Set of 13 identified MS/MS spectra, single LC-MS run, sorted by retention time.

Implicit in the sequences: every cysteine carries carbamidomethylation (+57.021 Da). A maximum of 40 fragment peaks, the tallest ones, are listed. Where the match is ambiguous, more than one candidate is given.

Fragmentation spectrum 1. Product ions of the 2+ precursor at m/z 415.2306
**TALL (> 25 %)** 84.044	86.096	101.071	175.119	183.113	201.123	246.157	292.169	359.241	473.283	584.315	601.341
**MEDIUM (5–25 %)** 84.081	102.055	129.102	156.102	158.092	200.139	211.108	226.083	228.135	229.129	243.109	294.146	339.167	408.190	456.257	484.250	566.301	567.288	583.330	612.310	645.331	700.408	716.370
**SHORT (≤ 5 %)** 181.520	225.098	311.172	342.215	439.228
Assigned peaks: y1 175.119; y2 246.157; y3 359.241; y4 473.283; y5 601.341; y6 700.408; y1-NH3 158.092; y2-NH3 229.129; y3-NH3 342.215; y4-NH3 456.257; b2-H2O 211.108; b3-H2O 339.167; a1 102.055; a2 201.123; int VQ-CO 200.139; int VQ 228.135; int QN 243.109; imm(E-H2O) 84.044; imm(L/I) 86.096; imm(Q) 101.071
Top candidate: EVQNLAR 99%
Calculated mass: 828.4454 Da; Precursor mass error: +1.5 ppm; Organism: Toxoplasma gondii

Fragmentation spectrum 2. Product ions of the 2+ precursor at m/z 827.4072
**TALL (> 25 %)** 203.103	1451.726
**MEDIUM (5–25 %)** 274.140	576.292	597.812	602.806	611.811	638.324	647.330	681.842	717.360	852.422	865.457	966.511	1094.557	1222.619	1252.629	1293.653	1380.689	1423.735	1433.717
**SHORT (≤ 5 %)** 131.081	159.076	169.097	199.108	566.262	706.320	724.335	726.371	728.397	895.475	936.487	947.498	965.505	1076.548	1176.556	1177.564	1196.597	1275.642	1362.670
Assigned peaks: y2 203.103; y3 274.140; b2 159.076; b7 724.335; b8 852.422; b9 965.505; b10 1094.557; b12 1252.629; b14 1380.689; b15 1451.726; b15^2 726.371; y12-NH3^2 576.292; b7-H2O 706.320; b9-H2O 947.498; b10-H2O 1076.548; b14-H2O 1362.670; b14-H2O^2 681.842; b15-H2O 1433.717; b15-H2O^2 717.360; a2 131.081; a15 1423.735; int AP 169.097; int TP 199.108; int PTETH 566.262
Top candidate: GTPTETHKLESAGAAPS 99%
Calculated mass: 1652.8006 Da; Precursor mass error: -0.4 ppm; Organism: Toxoplasma gondii

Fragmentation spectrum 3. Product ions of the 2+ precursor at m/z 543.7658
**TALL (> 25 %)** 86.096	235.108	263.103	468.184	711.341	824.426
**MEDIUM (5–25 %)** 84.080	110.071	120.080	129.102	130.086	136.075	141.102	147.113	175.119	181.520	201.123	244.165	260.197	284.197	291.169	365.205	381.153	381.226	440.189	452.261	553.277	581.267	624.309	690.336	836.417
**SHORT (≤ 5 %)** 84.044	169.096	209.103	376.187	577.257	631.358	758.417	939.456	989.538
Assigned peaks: y1 147.113; y2 244.165; y3 381.226; y4 452.261; y6 624.309; y7 711.341; y8 824.426; b2 263.103; b3 376.187; y1-H2O 129.102; y1-NH3 130.086; a2 235.108; int LS 201.123; int AH 209.103; int GDAH 381.153; imm(K-NH3) 84.080; imm(L/I) 86.096; imm(H) 110.071; imm(F) 120.080
Top candidate: DFLSGDAHPK 99%
Calculated mass: 1085.5142 Da; Precursor mass error: +2.6 ppm; Organism: Toxoplasma gondii

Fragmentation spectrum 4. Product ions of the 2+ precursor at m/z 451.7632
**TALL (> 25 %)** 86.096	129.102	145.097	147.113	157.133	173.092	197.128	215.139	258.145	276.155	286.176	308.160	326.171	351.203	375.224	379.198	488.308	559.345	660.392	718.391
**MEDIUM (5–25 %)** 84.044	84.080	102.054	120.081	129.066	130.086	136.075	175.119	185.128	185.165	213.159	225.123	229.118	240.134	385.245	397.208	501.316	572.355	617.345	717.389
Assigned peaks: y1 147.113; y2 276.155; y3 375.224; y4 488.308; y5 559.345; y6 660.392; y1-H2O 129.102; y1-NH3 130.086; y2-H2O 258.145; b2-H2O 225.123; b3-H2O 326.171; b4-H2O 397.208; a1 102.054; a2 215.139; int TA-CO 145.097; int AL-CO 157.133; int TA 173.092; int AL 185.128; int LV-CO 185.165; int LV 213.159; int VE 229.118; int LTA 286.176; int TALV 385.245; imm(E-H2O) 84.044; imm(K-NH3) 84.080; imm(L/I) 86.096
Top candidate: ELTALVEK 99%
Calculated mass: 901.5120 Da; Precursor mass error: -0.2 ppm; Organism: Toxoplasma gondii

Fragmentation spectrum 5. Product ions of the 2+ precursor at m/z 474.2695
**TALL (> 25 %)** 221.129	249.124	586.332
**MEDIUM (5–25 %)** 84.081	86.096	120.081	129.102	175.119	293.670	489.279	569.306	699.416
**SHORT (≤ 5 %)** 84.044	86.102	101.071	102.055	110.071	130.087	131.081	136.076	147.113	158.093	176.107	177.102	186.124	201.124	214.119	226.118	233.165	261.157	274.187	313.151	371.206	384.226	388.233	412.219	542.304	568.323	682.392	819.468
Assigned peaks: y1 175.119; y2 274.187; y3 388.233; y4 489.279; y5 586.332; y5^2 293.670; y6 699.416; b2 249.124; y1-NH3 158.093; y3-NH3 371.206; y5-H2O 568.323; y5-NH3 569.306; y6-NH3 682.392; a2 221.129; int NV-CO 186.124; int NV 214.119; int PTN 313.151; int PTNV 412.219; imm(L/I) 86.096; imm(F) 120.081
Top candidate: TFIPTNVR 99%
Calculated mass: 946.5236 Da; Precursor mass error: +0.9 ppm; Organism: Toxoplasma gondii

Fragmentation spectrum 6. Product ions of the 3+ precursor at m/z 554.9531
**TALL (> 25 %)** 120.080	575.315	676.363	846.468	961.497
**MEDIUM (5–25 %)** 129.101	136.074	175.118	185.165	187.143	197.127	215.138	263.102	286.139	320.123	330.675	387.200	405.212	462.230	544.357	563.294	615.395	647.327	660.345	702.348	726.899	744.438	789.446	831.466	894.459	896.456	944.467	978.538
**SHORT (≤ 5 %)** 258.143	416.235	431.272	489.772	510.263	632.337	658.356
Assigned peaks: y1 175.118; y3 431.272; y4 544.357; y5 615.395; y6 744.438; y7 831.466; y7^2 416.235; y8 978.538; y8^2 489.772; y11^2 647.327; y12-H2O^2 702.348; imm(F) 120.080
Top candidate: QIQADEFSEALQKR 99%
Calculated mass: 1661.8373 Da; Precursor mass error: +0.1 ppm; Organism: Toxoplasma gondii

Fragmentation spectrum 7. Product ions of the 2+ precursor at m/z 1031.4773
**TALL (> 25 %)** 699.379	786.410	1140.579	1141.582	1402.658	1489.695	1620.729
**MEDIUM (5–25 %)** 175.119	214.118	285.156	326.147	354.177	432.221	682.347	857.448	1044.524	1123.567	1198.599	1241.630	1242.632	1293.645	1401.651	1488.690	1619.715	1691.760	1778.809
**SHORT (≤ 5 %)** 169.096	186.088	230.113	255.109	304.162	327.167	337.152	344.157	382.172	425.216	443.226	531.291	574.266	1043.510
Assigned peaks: y1 175.119; y2 304.162; y3 432.221; y4 531.291; y6 699.379; y7 786.410; y8 857.448; y10 1140.579; y11 1241.630; y12 1401.651; y13 1488.690; y14 1619.715; b2 214.118; b3 285.156; b5 443.226; b6 574.266; y6-NH3 682.347; b4-H2O 354.177; b5-H2O 425.216; int PA 169.096; int NA 186.088; int ASA 230.113; int ASPA 327.167; int NASA 344.157; y10 isotope 1141.582
Top candidate: VNASAMSCTPWASPAVQER 99%
Calculated mass: 2060.9408 Da; Precursor mass error: -0.4 ppm; Organism: Toxoplasma gondii

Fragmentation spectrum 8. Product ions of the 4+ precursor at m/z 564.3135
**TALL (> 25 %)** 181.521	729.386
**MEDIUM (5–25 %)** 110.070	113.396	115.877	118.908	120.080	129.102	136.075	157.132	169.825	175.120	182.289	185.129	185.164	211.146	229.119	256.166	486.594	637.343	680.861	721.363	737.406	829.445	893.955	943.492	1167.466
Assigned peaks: y1 175.120; y7 737.406; y12^2 637.343; y13^2 680.861; y14^2 729.386; y14^3 486.594; y16^2 829.445; y17^2 893.955; y18^2 943.492; b2 185.129; b3 256.166; a2 157.132; int LP 211.146; int VE 229.119; imm(H) 110.070
Top candidate: IAALVESLPSPARPDGHGPTLR 90%
Calculated mass: 2253.2230 Da; Precursor mass error: +0.9 ppm; Organism: Toxoplasma gondii

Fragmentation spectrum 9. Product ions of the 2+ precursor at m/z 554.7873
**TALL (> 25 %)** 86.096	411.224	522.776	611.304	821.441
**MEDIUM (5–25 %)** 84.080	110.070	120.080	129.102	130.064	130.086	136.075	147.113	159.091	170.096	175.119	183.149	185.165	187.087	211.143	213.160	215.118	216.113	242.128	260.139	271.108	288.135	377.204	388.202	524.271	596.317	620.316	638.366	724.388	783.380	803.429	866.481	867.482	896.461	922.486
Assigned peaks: y1 147.113; y3 377.204; y4 524.271; y5 611.304; y6 724.388; y7 821.441; y7^2 411.224; y8 922.486; b2 288.135; y1-H2O 129.102; y1-NH3 130.086; y7-H2O 803.429; a2 260.139; int PI-CO 183.149; int PI 211.143; imm(K-NH3) 84.080; imm(L/I) 86.096; imm(F) 120.080; imm(W) 159.091
Top candidate: WTPISFTEK 99%
Calculated mass: 1107.5601 Da; Precursor mass error: -0.0 ppm; Organism: Toxoplasma gondii

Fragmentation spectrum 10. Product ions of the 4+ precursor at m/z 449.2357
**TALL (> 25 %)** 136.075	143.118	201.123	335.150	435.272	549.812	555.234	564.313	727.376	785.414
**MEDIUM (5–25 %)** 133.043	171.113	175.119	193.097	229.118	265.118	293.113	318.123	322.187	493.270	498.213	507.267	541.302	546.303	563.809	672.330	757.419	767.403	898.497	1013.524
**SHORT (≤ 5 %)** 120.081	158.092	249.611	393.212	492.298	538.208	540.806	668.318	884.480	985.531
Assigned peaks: y1 175.119; y2 335.150; y3 498.213; y3^2 249.611; y4 555.234; y5 668.318; b2 229.118; b7 884.480; b8 1013.524; b8^2 507.267; b9^2 563.809; y1-NH3 158.092; y2-NH3 318.123; y4-NH3 538.208; a2 201.123; a8 985.531; int IG-CO 143.118; int IG 171.113; imm(C(cam)) 133.043; imm(Y) 136.075
Top candidate: DLLKREEELIGYCR 99%
Calculated mass: 1792.9142 Da; Precursor mass error: -0.3 ppm

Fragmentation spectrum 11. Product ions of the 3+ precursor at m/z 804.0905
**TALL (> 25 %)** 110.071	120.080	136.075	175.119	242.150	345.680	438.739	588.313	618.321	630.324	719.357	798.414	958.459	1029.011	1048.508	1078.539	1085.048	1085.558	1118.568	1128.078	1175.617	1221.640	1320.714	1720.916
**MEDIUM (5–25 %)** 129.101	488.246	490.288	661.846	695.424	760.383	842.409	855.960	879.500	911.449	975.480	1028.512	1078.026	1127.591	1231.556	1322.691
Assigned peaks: y1 175.119; y5^2 345.680; y8 975.480; y8^2 488.246; y10^2 618.321; y16^2 911.449; y20^2 1127.591; b4 490.288; b8^2 438.739; b11 1175.617; b11^2 588.313; b12 1322.691; b12^2 661.846; b16 1720.916; b20^2 1118.568; y8-NH3 958.459; b2-NH3^2 120.080; prec-NH3^3 798.414; imm(H) 110.071
Top candidate: RVPHVSEALADFIGLDEETRR 99%
Calculated mass: 2409.2401 Da; Precursor mass error: +4.0 ppm; Organism: Toxoplasma gondii

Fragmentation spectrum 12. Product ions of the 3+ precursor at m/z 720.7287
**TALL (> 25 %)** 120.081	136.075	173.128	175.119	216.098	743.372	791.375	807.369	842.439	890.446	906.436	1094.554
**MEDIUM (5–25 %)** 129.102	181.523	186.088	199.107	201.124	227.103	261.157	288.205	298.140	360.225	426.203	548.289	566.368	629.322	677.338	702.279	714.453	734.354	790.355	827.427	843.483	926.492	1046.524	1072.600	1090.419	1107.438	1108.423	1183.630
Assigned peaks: y2 261.157; y3 360.225; y7 714.453; y10 1072.600; b2 201.124; b7 734.354; y1-H2O 129.102; y11-NH3 1183.630; a2 173.128; imm(Y) 136.075
Top candidate: TVANAYNILQTQEGLALVNK 90%
Calculated mass: 2159.1586 Da; Precursor mass error: +2.6 ppm; Organism: Toxoplasma gondii

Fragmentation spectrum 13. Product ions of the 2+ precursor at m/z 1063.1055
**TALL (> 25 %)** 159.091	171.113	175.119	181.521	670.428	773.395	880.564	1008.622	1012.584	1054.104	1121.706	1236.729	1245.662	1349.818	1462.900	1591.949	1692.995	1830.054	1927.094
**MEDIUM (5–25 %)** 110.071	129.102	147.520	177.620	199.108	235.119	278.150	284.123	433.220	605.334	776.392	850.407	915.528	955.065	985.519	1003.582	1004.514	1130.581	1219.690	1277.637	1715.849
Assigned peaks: y1 175.119; y6 670.428; y8 880.564; y9 1008.622; y10 1121.706; y11 1236.729; y12 1349.818; y13 1462.900; y14 1591.949; y15 1692.995; y16 1830.054; y16^2 915.528; y17 1927.094; y18^2 1012.584; b2 199.108; b4 433.220; b7 776.392; b9 1004.514; b11 1245.662; y18-H2O^2 1003.582; b3-H2O 278.150; a2 171.113; prec-H2O^2 1054.104; int PH 235.119; imm(H) 110.071
Top candidate: TPPHTELLDLQPLPITALR 99%
Calculated mass: 2124.1943 Da; Precursor mass error: +1.0 ppm; Organism: Toxoplasma gondii

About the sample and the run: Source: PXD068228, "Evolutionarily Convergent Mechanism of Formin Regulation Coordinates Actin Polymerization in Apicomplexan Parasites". The sample was taken from Toxoplasma gondii ME49. Sample conditions: strain: ME49; extract: in-gel tryptic digest. Proteins were subjected to digestion with trypsin. MS instrument: Orbitrap Eclipse.